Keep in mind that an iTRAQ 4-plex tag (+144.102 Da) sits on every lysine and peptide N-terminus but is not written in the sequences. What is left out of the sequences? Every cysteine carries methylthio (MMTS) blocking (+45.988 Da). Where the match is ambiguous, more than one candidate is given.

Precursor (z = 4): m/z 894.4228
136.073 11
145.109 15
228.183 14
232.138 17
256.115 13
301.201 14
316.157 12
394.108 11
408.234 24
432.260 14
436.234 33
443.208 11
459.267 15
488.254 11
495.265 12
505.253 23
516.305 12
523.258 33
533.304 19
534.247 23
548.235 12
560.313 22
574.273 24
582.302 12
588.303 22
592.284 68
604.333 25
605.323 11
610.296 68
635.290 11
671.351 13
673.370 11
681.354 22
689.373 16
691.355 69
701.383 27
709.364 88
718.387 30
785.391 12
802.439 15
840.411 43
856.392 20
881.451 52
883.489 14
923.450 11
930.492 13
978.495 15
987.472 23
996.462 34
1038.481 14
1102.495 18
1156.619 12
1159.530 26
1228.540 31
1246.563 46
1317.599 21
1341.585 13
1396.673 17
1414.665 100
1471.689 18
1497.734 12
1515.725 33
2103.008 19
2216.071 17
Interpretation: SGFSSVMM(ox)DGSLLEDAKTPASYDYNATVTGR, 0.70 or SGFSSVM(ox)MDGSLLEDAKTPASYDYNATVTGR, 0.25
From protein: Fructose-1,6-bisphosphate aldolase (DN052_12450, A0A2W1K0W2); Location: 97-127
Ion assignments (first sequence): intact tag at 145.11 | b1 at 232.14 | y3-NH3 at 316.16 | internal MM(ox)D at 394.11 | a3 at 408.23 | y4 at 432.26 | b3 at 436.23 | internal DAK at 459.27 | a4 at 495.27 | b4-H2O at 505.25 | b4 at 523.26 | y5 at 533.30 | internal DAKT at 560.31 | a5 at 582.30 | b5-H2O at 592.28 | y6 at 604.33 | b5 at 610.30 | b6-H2O at 691.36 | b6 at 709.36 | y7 at 718.39 | b7 at 840.41 | y8 at 881.45 | y17-H2O++ at 978.50 | y17++ at 987.47 | y9 at 996.46 | y10 at 1159.53 | y11-H2O at 1228.54 | y11 at 1246.56 | y12 at 1317.60 | b12-H2O at 1341.59 | y13-H2O at 1396.67 | y13 at 1414.67 | y14 at 1515.73 | y18 at 2103.01 | y19 at 2216.07

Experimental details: Sample origin: Acidithiobacillus ferrooxidans ATCC 53993. Recorded for this sample: strain: ATCC 53993; material: cells; itraq mix: control (114), adapted to 100 mM CdSO4 (115), 60 min shock in 75 mM CdSO4 (116). The proteins were cleaved with trypsin. Instrument: TripleTOF 5600.